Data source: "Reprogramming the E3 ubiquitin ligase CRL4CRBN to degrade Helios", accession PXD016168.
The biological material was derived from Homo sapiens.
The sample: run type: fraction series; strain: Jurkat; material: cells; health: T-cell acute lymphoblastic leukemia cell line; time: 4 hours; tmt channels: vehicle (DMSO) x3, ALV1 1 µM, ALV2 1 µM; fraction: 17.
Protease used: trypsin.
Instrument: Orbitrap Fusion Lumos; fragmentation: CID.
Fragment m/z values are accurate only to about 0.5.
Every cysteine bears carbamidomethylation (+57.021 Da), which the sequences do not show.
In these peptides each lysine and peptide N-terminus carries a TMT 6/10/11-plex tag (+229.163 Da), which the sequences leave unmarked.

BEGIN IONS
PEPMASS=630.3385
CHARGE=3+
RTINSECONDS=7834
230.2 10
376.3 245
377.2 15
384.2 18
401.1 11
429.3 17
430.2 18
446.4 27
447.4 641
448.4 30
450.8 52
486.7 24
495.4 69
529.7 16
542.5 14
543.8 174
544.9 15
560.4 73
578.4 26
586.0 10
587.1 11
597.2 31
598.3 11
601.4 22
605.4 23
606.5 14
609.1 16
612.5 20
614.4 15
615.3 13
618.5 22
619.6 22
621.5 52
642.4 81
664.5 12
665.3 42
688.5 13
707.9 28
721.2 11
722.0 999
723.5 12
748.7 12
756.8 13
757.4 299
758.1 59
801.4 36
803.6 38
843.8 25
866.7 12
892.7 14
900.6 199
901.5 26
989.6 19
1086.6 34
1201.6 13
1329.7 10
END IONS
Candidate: CNEPAVWS(fo)QLAK
Match confidence: 0.90
Other candidates: n/a
Theoretical neutral mass: 1887.9919 Da; Error: +1.0 ppm; Matched intensity: 81%; Cleavages seen: 7 of 11; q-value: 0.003; Organism: Homo sapiens; Precursor neutral mass: 1887.994 Da
Fragment ions: 376.3 = y1 | 377.2 = y1 M+1 | 447.4 = y2 | 448.4 = y2 M+1 | 450.8 = b6^2 | 495.4 = y6^2 | 543.8 = b7^2 | 560.4 = y3 | 601.4 = b8^2 | 605.4 = a3 | 665.3 = b9^2 | 722.0 = b10^2 | 757.4 = b11^2 | 801.4 = b5 | 803.6 = y5 | 900.6 = b6 | 901.5 = b6 M+1 | 989.6 = y6 | 1086.6 = b7 | 1201.6 = b8 | 1329.7 = b9